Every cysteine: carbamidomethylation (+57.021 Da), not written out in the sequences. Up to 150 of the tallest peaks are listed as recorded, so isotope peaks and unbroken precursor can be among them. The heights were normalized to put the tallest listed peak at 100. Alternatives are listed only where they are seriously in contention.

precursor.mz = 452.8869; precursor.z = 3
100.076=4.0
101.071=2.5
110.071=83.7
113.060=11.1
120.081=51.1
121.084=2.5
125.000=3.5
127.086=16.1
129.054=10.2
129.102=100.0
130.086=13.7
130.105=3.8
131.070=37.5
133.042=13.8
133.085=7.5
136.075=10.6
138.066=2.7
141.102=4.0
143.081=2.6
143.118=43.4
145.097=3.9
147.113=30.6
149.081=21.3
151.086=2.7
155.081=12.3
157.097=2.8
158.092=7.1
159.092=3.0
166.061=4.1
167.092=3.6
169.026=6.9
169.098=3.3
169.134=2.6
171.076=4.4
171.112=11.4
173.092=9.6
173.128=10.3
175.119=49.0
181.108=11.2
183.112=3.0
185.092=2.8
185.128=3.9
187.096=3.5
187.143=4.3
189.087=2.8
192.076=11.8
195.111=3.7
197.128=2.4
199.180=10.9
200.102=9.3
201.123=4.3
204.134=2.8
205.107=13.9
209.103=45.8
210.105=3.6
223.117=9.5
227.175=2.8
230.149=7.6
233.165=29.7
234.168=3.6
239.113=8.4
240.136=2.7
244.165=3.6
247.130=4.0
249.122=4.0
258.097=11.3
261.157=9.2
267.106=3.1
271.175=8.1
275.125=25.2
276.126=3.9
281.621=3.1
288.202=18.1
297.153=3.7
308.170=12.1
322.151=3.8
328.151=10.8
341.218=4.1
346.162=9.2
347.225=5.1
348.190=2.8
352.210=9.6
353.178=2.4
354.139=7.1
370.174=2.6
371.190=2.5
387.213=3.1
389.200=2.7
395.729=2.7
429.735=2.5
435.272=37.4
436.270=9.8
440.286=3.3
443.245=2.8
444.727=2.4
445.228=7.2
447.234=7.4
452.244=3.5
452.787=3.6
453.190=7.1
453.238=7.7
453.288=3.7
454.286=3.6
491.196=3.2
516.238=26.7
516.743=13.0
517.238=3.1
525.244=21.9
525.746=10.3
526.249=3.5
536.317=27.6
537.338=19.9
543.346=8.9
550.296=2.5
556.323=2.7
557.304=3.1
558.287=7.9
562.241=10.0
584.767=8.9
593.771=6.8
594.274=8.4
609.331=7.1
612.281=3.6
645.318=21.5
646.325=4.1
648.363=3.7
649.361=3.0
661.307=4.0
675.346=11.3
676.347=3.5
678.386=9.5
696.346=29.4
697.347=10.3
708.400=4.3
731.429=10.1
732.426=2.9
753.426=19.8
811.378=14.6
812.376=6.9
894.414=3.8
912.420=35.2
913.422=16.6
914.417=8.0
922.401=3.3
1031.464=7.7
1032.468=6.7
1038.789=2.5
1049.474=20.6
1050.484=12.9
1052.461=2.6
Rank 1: VAHHTDCTFIR [99%]
Molecular formula: C58H89N19O17S; Calculated monoisotopic mass: 1355.6405 Da; Error: -1.2 ppm; Matched intensity: 52%; Bond coverage: 9 of 10; Organism: Homo sapiens; Observed mass: 1355.639 Da; Residues whose order the peaks leave open: V1-A2
Peak assignments: [(110.07, "Imm-H"), (120.08, "Imm-F"), (121.08, "Imm-F iso1"), (133.04, "Imm-C(cam)"), (143.12, "a2+"), (158.09, "y1-NH3+"), (171.11, "b2+"), (175.12, "y1+"), (181.11, "internal AH-CO"), (209.10, "internal AH"), (210.11, "internal AH iso1"), (223.12, "b4++"), (233.17, "internal FI-CO"), (234.17, "internal FI-CO iso1"), (239.11, "internal HT"), (247.13, "internal HH-CO"), (249.12, "internal TF"), (261.16, "internal FI"), (271.18, "y2-NH3+"), (275.13, "internal HH"), (276.13, "internal HH iso1"), (288.20, "y2+"), (308.17, "b3+"), (322.15, "b6-H2O++"), (346.16, "internal AHH"), (354.14, "internal HTD"), (435.27, "y3+"), (445.23, "b4+"), (491.20, "internal HHTD"), (516.24, "y8-H2O++"), (516.74, "y8-H2O++ iso1"), (525.24, "y8++"), (525.75, "y8++ iso1"), (526.25, "y8++ iso2"), (536.32, "y4+"), (584.77, "y9-H2O++"), (593.77, "y9++"), (594.27, "y9++ iso1"), (661.31, "b6+"), (696.35, "y5+"), (697.35, "y5+ iso1"), (811.38, "y6+"), (812.38, "y6+ iso1"), (894.41, "y7-H2O+"), (912.42, "y7+"), (913.42, "y7+ iso1"), (1031.46, "y8-H2O+"), (1032.47, "y8-H2O+ iso1"), (1049.47, "y8+"), (1050.48, "y8+ iso1")]

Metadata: Sample origin: Homo sapiens. Recorded for this sample: run type: fraction series; strain: MHCC97H; material: cells; health: hepatocellular carcinoma; method: Q Exactive, data-dependent LC-MS/MS. Fragmentation | HCD.